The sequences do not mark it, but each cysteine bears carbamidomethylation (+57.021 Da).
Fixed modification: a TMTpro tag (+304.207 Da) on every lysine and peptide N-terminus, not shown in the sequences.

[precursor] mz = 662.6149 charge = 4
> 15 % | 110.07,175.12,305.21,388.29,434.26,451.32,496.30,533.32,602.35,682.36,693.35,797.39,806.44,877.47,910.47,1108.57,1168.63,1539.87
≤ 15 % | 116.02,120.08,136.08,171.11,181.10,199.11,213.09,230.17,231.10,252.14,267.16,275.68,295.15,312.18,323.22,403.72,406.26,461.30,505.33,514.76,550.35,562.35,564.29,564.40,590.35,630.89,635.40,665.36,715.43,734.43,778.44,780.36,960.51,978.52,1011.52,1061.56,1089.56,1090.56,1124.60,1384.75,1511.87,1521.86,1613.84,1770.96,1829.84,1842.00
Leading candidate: EVCLATEKPTIN(deam)GEAIHR
Estimated confidence: 0.99
Molecular formula: C102[13C]14H193N27[15N]4O36S; Monoisotopic mass: 2646.4296 Da; Intensity explained: 77%; Bonds covered: 14 of 17; From protein: DNA mismatch repair protein Msh6 (Msh6, P54276); Precursor neutral mass: 2646.430 Da
Labelled peaks:
110.07 immonium H
171.11 internal-PT-CO
175.12 y1
181.10 internal-PT-H2O
199.11 internal-PT
213.09 internal-TE-H2O
231.10 internal-TE
295.15 y2-NH3
305.21 whole tag
312.18 y2
406.26 a1
434.26 b1
496.30 y4
505.33 a2
533.32 b2
562.35 internal-EK
665.36 a3
682.36 y6
693.35 b3
734.43 internal-ATEK
778.44 a4
780.36 y7-NH3
797.39 y7
806.44 b4
877.47 b5
910.47 y8
960.51 b6-H2O
978.52 b6
1011.52 y9
1089.56 b7-H2O
1090.56 y10-H2O
1108.57 y10
1168.63 b16++
1511.87 a8
1521.86 b8-H2O
1539.87 b8
1770.96 y13
1842.00 y14

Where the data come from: The analysed material came from Mus musculus. Conditions of this sample: material: chondrocytes; extract: total protein (unenriched); fraction: 12. The proteins underwent trypsin digestion. Instrument for these spectra: Orbitrap Fusion Lumos.